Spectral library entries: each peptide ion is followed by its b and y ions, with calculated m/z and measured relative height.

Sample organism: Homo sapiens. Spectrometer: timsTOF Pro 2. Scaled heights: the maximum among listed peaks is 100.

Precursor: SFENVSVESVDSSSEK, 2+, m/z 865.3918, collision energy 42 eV
364.150 29 b3
478.193 38 b4
537.251 44 y5
577.262 57 b5
652.278 61 y6
664.294 44 b6
763.362 32 b7
838.379 51 y8
892.405 12 b8
967.421 100 y9
1066.490 36 y10
1153.522 57 y11

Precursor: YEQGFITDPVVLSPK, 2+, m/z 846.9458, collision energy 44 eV
244.166 18 y2
293.113 14 b2
331.198 25 y3
421.172 67 b3
444.282 11 y4
478.193 61 b4
543.350 34 y5
625.262 35 b5
642.419 22 y6
738.346 18 b6
739.471 100 y7
839.393 21 b7
854.498 40 y8
954.420 15 b8
955.546 85 y9
1051.473 12 b9
1068.630 49 y10
1150.542 17 b10
1215.698 10 y11
1249.610 9 b11
1272.720 43 y12
1400.778 18 y13
1449.726 12 b13

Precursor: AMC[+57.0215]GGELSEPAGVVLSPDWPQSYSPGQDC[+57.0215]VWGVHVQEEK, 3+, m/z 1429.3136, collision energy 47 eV
632.325 45 y5
719.285 36 b7
769.384 53 y6
884.410 100 y15^2
925.474 11 y8
935.360 37 b9
1165.529 39 y20^2
1259.539 40 b13
1316.082 49 y22^2
1558.724 28 b16
1563.735 44 y27^2

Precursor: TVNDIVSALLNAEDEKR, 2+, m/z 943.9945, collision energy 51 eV
315.166 52 b3
430.193 62 b4
432.257 71 y3
543.277 100 b5
547.283 80 y4
642.346 83 b6
729.378 74 b7
861.406 88 y7
913.499 73 b9
974.490 76 y8
1087.574 62 y9
1158.611 21 y10
1245.643 17 y11
1344.712 55 y12
1457.796 35 y13

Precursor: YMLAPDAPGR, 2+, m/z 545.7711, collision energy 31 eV
295.111 43 b2
400.230 100 y4
515.257 31 y5
576.285 17 b5
612.310 81 y6
683.347 35 y7
796.431 66 y8
927.472 12 y9

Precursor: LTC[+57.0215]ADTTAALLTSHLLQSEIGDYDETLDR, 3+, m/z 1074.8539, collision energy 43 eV
446.207 59 b4
504.278 79 y4
561.234 76 b5
662.281 40 b6
763.329 76 b7
785.401 86 b15^2
841.943 100 b16^2
1083.459 35 y9
1099.062 73 b21^2
1159.579 29 y20^2
1195.098 45 y21^2
1230.616 73 y22^2
1412.618 36 y12

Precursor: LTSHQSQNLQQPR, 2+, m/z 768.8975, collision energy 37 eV
439.230 65 b4
567.289 63 b5
755.416 86 y6
883.474 13 y7
970.506 100 y8
1098.565 51 y9
1265.623 37 b11
1322.656 58 y11

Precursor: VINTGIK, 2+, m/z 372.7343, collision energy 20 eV
213.160 35 b2
317.218 25 y3
327.203 44 b3
418.266 17 y4
428.250 36 b4
485.272 43 b5
532.309 100 y5
645.393 99 y6

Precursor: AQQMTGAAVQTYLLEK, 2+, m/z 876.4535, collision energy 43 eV
328.162 86 b3
389.239 63 y3
459.202 40 b4
502.324 74 y4
560.250 47 b5
617.271 42 b6
665.387 67 y5
766.435 21 y6
894.493 56 y7
993.562 27 y8
1064.599 47 y9
1135.636 30 y10
1192.657 100 y11
1293.705 34 y12
1424.745 18 y13